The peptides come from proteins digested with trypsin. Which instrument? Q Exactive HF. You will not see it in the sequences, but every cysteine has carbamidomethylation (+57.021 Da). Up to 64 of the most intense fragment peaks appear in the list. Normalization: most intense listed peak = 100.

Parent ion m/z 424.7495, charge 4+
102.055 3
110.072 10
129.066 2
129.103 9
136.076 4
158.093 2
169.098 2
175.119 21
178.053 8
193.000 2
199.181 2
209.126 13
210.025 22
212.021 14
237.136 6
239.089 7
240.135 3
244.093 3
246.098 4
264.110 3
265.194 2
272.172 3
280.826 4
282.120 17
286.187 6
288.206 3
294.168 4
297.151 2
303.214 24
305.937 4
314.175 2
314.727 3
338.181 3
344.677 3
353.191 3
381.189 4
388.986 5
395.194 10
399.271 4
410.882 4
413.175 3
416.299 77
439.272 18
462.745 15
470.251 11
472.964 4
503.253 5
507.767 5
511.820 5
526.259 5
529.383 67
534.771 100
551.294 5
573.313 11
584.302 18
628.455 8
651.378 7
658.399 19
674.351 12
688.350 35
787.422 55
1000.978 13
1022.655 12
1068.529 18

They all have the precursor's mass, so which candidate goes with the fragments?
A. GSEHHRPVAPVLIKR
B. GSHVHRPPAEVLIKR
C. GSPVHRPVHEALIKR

The answer is GSHVHRPPAEVLIKR, option B. How many b and y ions match? 10 for A, 18 for B and 6 for C.

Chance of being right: 99%
What each peak is: 102.055 (immonium E); 110.072 (immonium H); 158.093 (y1-NH3); 169.098 (internal PA); 175.119 (y1); 237.136 (internal HV); 264.110 (b3-H2O); 265.194 (y4²⁺); 282.120 (b3); 286.187 (y2-NH3); 294.168 (internal HR); 303.214 (y2); 314.727 (y5²⁺); 381.189 (b4); 395.194 (internal PPAE); 399.271 (y3-NH3); 416.299 (y3); 439.272 (y11³⁺); 470.251 (b9²⁺); 511.820 (y9²⁺); 526.259 (b10-NH3²⁺); 529.383 (y4); 534.771 (b10²⁺); 584.302 (b11²⁺); 628.455 (y5); 658.399 (y11²⁺); 674.351 (b6); 1022.655 (y9); 1068.529 (b10)